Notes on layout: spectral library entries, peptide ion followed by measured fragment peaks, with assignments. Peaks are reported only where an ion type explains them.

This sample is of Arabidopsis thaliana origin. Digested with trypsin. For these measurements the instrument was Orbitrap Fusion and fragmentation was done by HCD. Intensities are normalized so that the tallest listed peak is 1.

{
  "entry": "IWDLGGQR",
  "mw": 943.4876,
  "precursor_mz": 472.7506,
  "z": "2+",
  "peak_mz": [86.096,159.091,175.119,243.109,272.175,286.149,300.170,302.114,343.168,400.196,407.696,415.199,417.219,513.278,530.303,645.330,831.408],
  "ab": [0.632,0.149,0.100,0.031,0.244,0.026,0.092,0.073,0.029,0.053,0.082,0.074,0.226,0.030,0.478,1.000,0.296],
  "annotation": ["immonium L/I","immonium W","y1","GGQ internal","a2","y2-NH3","b2","WD internal","y3-NH3","y4-NH3","y7-NH3++","b3","y4","y5-NH3","y5","y6","y7"]
}
Match confidence: 0.98

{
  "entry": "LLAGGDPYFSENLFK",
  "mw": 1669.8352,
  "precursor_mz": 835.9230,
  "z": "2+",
  "peak_mz": [120.081,129.066,136.076,186.087,199.180,217.082,227.175,261.124,294.183,298.212,301.115,408.194,521.308,572.791,650.345,737.382,884.452,1144.571,1316.608,1373.638,1444.677],
  "ab": [0.065,0.070,0.141,0.083,0.833,0.055,0.610,0.141,0.105,0.111,0.427,0.096,0.107,0.153,0.071,0.324,0.358,1.000,0.073,0.217,0.363],
  "annotation": ["immonium F","AG internal","immonium Y","AGG internal","a2","SE internal","b2","PY internal","y2","b3","AGGD internal","PYF internal","y4","y9++","y5","y6","y7","y9","y11","y12","y13"]
}
Match confidence: 0.99

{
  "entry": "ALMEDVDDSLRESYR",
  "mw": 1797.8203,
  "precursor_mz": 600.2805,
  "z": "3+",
  "peak_mz": [104.053,157.133,175.119,185.128,376.119,455.742,513.255,620.302,677.816,733.328,742.338,807.859,1123.501],
  "ab": [0.085,0.375,0.074,0.203,0.051,0.237,0.199,0.294,0.383,0.149,0.634,1.000,0.072],
  "annotation": ["immonium M","a2","y1","b2","MED internal","y7++","y8++","y10++","y11++","y12-H2O++","y12++","y13++","y9-NH3"]
}
Match confidence: 0.99

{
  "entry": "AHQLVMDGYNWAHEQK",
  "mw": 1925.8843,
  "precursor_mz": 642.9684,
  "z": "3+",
  "peak_mz": [110.071,129.102,130.086,136.075,147.113,159.091,173.055,181.108,209.103,214.155,242.150,247.074,257.161,258.145,266.124,267.109,275.171,319.151,337.162,341.218,386.204,404.214,450.246,466.205,541.273,549.315,566.762,612.309,680.353,689.797,781.367,795.381,798.387,851.395,852.403,895.408,912.429,1015.464,1129.505,1132.514,1247.541,1378.577,1379.584],
  "ab": [0.238,0.102,0.074,0.553,0.101,0.290,0.070,0.204,1.000,0.151,0.138,0.059,0.074,0.112,0.095,0.075,0.097,0.052,0.478,0.109,0.140,0.121,0.271,0.052,0.362,0.287,0.050,0.380,0.057,0.074,0.052,0.055,0.253,0.089,0.204,0.068,0.239,0.064,0.073,0.127,0.114,0.095,0.132],
  "annotation": ["immonium H","y1-H2O","y1-NH3","immonium Y","y1","immonium W","DG internal","a2","b2","QL-CO internal","QL internal","MD internal","y2-H2O","y2-NH3","HQ internal","HE internal","y2","b3-H2O","b3","QLV internal","y3-H2O","y3","b4","AHEQ internal","y4","b5","y9++","y5","b6","y11++","y6-NH3","b7","y6","y14-NH3++","b8","y7-NH3","y7","b9","b10","y9","y10","y11","y11 iso1"]
}
Match confidence: 0.99

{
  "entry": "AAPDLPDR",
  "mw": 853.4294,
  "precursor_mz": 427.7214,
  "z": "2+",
  "peak_mz": [86.096,115.087,143.082,175.119,185.092,213.087,326.171,347.680,356.685,370.174,387.200,500.284,615.311,712.363],
  "ab": [0.294,0.370,0.157,0.359,0.222,0.629,0.142,0.090,0.575,0.110,0.729,1.000,0.882,0.343],
  "annotation": ["immonium L/I","a2","b2","y1","PD-CO internal","PD internal","PDL internal","y6-H2O++","y6++","y3-NH3","y3","y4","y5","y6"]
}
Match confidence: 0.99

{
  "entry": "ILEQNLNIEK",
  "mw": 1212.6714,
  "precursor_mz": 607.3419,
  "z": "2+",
  "peak_mz": [86.096,129.102,147.113,199.180,227.175,276.157,342.179,389.241,503.283,616.368,730.409,840.451,841.440,858.469,969.498,970.481,987.510,1100.593],
  "ab": [0.677,0.086,0.161,1.000,0.431,0.122,0.068,0.106,0.296,0.147,0.291,0.066,0.210,0.329,0.168,0.075,0.819,0.275],
  "annotation": ["immonium L/I","y1-H2O","y1","a2","b2","y2","NLN internal","y3","y4","y5","y6","y7-H2O","y7-NH3","y7","y8-H2O","y8-NH3","y8","y9"]
}
Match confidence: 0.99